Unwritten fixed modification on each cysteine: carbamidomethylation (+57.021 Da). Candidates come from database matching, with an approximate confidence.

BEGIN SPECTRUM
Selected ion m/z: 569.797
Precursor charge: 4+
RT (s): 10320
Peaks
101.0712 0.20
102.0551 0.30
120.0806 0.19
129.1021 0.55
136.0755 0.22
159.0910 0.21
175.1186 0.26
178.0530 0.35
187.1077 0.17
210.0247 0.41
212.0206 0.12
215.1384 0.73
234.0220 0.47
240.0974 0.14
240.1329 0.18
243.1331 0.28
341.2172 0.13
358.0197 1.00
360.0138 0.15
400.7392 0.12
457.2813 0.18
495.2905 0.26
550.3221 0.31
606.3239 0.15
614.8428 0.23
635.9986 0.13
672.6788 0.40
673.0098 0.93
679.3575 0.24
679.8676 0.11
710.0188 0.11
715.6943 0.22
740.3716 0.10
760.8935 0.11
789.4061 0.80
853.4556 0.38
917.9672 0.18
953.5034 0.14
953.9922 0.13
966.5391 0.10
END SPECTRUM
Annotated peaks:
- y1 +R, 175.1186
- y6++, 400.7392
- y7++ +L, 457.2813
- y8++ +W, 550.3221
- y9++ +E, 614.8428
- y10++ +E, 679.3575
- y11++ +Y, 760.8935
- y12++ +G, 789.4061
- y13++ +K, 853.4556
- y14++ +E, 917.9672
- y15+++ +A, 635.9986
- b2 +LE, 243.1331
- y9-NH3++, 606.3239
- a2, 215.1384
- int. LLN, 341.2172
- Q immonium, 101.0712
- E immonium, 102.0551
- Y immonium, 136.0755
- W immonium, 159.0910
Candidate peptides:
1. LEQAEKGYEEWLLNEIRR	high, 99%
Mods: none
Formula: C101H158N28O32
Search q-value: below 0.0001
Precursor neutral mass: 2275.159 Da

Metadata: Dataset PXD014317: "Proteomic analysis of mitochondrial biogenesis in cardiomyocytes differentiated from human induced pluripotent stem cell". Species listed for the study: Homo sapiens and Mus musculus. Enzyme: trypsin. Data acquired on Q Exactive.